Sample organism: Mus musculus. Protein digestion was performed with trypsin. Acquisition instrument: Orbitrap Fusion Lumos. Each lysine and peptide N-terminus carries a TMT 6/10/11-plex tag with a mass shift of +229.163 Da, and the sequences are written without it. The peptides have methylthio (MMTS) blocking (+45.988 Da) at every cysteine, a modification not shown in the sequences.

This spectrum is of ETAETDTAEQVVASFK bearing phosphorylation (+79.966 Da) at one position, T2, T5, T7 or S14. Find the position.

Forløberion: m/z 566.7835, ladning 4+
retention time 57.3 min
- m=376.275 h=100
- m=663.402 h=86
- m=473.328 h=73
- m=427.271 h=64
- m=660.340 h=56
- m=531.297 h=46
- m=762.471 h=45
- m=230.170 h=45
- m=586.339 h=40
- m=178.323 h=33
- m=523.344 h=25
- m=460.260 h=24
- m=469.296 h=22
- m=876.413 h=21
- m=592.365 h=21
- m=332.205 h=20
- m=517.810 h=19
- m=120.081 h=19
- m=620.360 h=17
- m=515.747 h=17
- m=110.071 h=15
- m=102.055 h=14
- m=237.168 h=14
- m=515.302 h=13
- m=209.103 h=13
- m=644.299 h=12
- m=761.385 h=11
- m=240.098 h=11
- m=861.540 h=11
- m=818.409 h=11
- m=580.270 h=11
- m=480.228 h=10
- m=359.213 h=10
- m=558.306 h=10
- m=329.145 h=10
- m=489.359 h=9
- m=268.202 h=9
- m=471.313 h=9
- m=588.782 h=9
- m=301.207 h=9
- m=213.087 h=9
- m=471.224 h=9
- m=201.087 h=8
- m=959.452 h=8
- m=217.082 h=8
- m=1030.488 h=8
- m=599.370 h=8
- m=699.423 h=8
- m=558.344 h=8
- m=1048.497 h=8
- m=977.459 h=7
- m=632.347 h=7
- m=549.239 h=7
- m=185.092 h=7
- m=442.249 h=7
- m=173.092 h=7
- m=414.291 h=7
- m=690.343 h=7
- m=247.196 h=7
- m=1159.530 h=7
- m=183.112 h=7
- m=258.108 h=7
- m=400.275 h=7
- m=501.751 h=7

A fit to y3 at 690.343, b7 at 977.459 and b8 at 1048.497 is obtained with S14 and not with T7. Modification at S14 explains b5 at 761.385, b6 at 876.413 and b8 at 1048.497; modification at T5 does not. Putting the modification on S14 matches b2 at 460.260, b3 at 531.297 and b4 at 660.340; putting it on T2 does not. Site = S14; peptide = ETAETDTAEQVVAS(+79.97)FK.

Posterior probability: 0.99
Ions assigned: 376.275 y1; 663.402 y4-98; 660.340 b4; 531.297 b3; 762.471 y5-98; 230.170 whole tag; 523.344 y2; 460.260 b2; 876.413 b6; 592.365 y3-98; 332.205 y4-98^2; 120.081 Imm-F; 102.055 Imm-E; 761.385 b5; 240.098 internal EQ-18; 861.540 y6-98; 359.213 b1; 329.145 internal AEQ; 201.087 internal AE; 959.452 b7-18; 217.082 internal TD; 1030.488 b8-18; 1048.497 b8; 977.459 b7; 632.347 a4; 442.249 b2-18; 173.092 internal TA; 690.343 y3; 1159.530 b9-18; 258.108 internal EQ